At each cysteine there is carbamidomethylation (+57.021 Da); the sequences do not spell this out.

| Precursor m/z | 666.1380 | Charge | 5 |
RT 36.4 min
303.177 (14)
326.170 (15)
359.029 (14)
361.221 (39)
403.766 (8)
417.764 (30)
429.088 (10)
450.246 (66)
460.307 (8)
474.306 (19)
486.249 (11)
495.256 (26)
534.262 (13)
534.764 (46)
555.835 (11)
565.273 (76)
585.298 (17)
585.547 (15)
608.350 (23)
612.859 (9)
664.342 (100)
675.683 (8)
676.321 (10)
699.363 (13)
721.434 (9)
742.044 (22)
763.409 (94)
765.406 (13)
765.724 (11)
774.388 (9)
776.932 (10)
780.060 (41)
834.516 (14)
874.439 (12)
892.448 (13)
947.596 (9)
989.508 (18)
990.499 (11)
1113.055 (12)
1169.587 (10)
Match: KQLTHLLIYNN(+0.98)GEHPHQAQNPEVVDFAGR
Posterior probability: 70%
Other possibilities: KQLTHLLIYNNGEHPHQAQN(+0.98)PEVVDFAGR - 10%
The fragments leave the site open.
Neutral mass: 3325.654 Da
Labelled peaks, assuming the first:
303.177 (14) [y3]
326.170 (15) [int. PEV]
359.029 (14) [n/a]
361.221 (39) [b6^2+]
403.766 (8) [n/a]
417.764 (30) [b7^2+]
429.088 (10) [n/a]
450.246 (66) [y4]
460.307 (8) [n/a]
474.306 (19) [b8^2+]
486.249 (11) [y9-18^2+]
495.256 (26) [y9^2+]
534.262 (13) [n/a]
534.764 (46) [n/a]
555.835 (11) [b9^2+]
565.273 (76) [y5]
585.298 (17) [n/a]
585.547 (15) [n/a]
608.350 (23) [b5]
612.859 (9) [b10^2+]
664.342 (100) [y6]
675.683 (8) [b17^3+]
676.321 (10) [int. PHQAQN]
699.363 (13) [b18^3+]
721.434 (9) [b6]
742.044 (22) [b19^3+]
763.409 (94) [y7]
765.406 (13) [n/a]
765.724 (11) [n/a]
774.388 (9) [n/a]
776.932 (10) [n/a]
780.060 (41) [b20^3+]
834.516 (14) [b7]
874.439 (12) [y8-18]
892.448 (13) [y8]
947.596 (9) [b8]
989.508 (18) [y9]
990.499 (11) [n/a]
1113.055 (12) [n/a]
1169.587 (10) [b20^2+]

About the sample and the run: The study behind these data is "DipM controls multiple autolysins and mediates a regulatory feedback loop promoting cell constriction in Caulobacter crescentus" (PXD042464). Species of origin: Caulobacter vibrioides. The sample: strain: NA1000 derivative; material: cells; extract: anti-FLAG co-immunoprecipitation after formaldehyde crosslinking. Enzymatic digestion was performed using trypsin. Tandem mass spectra were obtained on Q Exactive Plus by means of HCD fragmentation.